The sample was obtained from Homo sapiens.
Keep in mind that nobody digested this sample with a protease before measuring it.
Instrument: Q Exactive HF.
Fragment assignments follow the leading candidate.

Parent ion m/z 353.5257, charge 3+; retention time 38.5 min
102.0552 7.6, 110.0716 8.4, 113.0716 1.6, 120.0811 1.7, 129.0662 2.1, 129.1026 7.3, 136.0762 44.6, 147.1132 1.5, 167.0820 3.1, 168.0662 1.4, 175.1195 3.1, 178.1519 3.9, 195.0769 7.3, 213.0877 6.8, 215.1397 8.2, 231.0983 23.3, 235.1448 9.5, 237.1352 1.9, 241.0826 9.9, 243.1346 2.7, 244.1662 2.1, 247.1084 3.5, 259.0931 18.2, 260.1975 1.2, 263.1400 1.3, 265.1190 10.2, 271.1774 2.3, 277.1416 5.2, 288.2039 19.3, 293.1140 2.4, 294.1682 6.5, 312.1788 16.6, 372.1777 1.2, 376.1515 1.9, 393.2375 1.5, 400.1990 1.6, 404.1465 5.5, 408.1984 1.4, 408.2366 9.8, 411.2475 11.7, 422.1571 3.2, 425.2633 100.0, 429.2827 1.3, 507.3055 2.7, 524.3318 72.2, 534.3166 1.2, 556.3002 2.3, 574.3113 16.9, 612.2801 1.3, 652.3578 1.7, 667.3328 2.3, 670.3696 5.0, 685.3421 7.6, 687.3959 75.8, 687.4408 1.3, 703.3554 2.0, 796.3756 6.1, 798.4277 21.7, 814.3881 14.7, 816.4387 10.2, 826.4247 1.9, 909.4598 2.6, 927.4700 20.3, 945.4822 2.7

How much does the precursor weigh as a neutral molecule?
1057.555 Da [(m/z − 1.00728) × 3].

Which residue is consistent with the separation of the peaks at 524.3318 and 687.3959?
The gap comes to 163.0641. The residue that fits is tyrosine (Y), residue mass 163.0633.

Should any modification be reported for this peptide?
Modifications to report: none.

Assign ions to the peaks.
y2 288.20
y3 425.26
y4 524.33
y5 687.40
y6 816.44
y7 945.48
b2 243.13
b3 372.18
b7 927.47
y2-NH3 271.18
y3-NH3 408.24
y4-NH3 507.31
y5-NH3 670.37
y6-H2O 798.43
b7-H2O 909.46
a2 215.14
internal EE-CO 231.10
internal YV-CO 235.14
internal VH 237.14
internal EE-H2O 241.08
internal EE 259.09
internal YV 263.14
internal EY-CO 265.12
internal EY 293.11
internal HR 294.17
internal VHR 393.24
internal YVH 400.20
internal EEY-H2O 404.15
internal EEY 422.16
internal YVHR 556.30
Imm-E 102.06
Imm-H 110.07
Imm-Y 136.08

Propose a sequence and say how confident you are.
- IEEYVHRI (0.99)

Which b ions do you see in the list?
b2, b3 and b7.

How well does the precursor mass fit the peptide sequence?
From the calculated m/z, 353.5258, an error of -0.4 ppm follows.

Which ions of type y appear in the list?
y2, y3, y4, y5, y6 and y7.